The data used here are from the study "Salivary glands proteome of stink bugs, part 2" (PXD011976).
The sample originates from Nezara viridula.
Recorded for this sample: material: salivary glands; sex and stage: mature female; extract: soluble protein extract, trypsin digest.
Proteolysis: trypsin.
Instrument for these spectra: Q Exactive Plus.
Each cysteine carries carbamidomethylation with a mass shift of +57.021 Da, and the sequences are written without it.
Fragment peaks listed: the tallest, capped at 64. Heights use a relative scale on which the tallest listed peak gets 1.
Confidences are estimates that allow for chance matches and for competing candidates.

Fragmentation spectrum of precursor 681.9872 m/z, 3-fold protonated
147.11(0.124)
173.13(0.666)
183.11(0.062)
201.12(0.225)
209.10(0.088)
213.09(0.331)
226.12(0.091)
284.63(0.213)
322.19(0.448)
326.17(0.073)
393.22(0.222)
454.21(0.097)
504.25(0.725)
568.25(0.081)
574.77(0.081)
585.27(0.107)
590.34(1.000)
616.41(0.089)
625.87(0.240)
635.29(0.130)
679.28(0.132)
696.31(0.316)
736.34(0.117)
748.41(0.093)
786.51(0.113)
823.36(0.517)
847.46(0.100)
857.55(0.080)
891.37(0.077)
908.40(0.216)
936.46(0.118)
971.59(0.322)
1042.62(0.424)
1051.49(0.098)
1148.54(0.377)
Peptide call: SIPQNNNQPDISTMPMEK, probability 0.99
Modifications: none | Monoisotopic mass: 2042.9401 Da | Explained intensity: 46% | Bonds covered: 9 of 17 | Neutral mass: 2042.940 Da | Order taken from the database: S1-I2, P3-Q8, P15-E17
Fragment assignments: 504.25 (y4); 173.13 (a2); 823.36 (y7); 1148.54 (y10); 696.31 (int. PQNNNQ); 201.12 (b2); 635.29 (y5); 147.11 (y1); 936.46 (y8); 736.34 (y6); 1051.49 (y9); 454.21 (int. PQNN); 568.25 (int. PQNNN); 574.77 (y10++); 326.17 (int. PDI); 183.11 (b2-H2O)